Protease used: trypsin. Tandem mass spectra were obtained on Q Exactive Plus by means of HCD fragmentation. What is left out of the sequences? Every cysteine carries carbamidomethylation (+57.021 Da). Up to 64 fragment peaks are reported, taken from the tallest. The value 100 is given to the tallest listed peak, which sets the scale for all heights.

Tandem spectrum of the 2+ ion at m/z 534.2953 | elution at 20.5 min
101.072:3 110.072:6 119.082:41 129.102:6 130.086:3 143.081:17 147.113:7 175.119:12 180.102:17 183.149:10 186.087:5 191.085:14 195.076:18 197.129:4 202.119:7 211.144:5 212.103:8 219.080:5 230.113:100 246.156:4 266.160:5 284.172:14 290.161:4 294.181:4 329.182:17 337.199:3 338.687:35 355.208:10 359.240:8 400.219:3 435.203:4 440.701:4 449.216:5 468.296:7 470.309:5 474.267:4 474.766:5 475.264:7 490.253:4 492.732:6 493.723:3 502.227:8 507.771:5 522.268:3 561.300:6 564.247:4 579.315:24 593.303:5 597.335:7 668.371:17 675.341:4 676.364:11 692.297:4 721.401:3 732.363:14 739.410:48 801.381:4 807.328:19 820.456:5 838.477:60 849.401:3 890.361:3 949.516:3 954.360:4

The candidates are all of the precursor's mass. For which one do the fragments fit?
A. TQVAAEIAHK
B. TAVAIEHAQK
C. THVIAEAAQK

A fits best.

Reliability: 0.99
Peak annotations:
- b2, 230.113
- y8, 838.477
- y7, 739.410
- internal AA, 143.081
- b3, 329.182
- y6, 668.371
- y2, 284.172
- y3, 355.208
- b2-H2O, 212.103
- y1, 147.113
- y9-NH3++, 475.264
- y4, 468.296
- a2, 202.119
- y5, 597.335
- imm(H), 110.072
- y1-H2O, 129.102
- y2-H2O, 266.160
- y9-H2O++, 474.766
- y1-NH3, 130.086
- b4, 400.219
- y7-H2O, 721.401
- y9-NH3, 949.516
- imm(Q), 101.072
- y3-H2O, 337.199
Probably mixed in: LM[Oxidation]DQEMER (2+), giving y1 175.119, y3 435.203, y4 564.247, y6 807.328, y7 954.360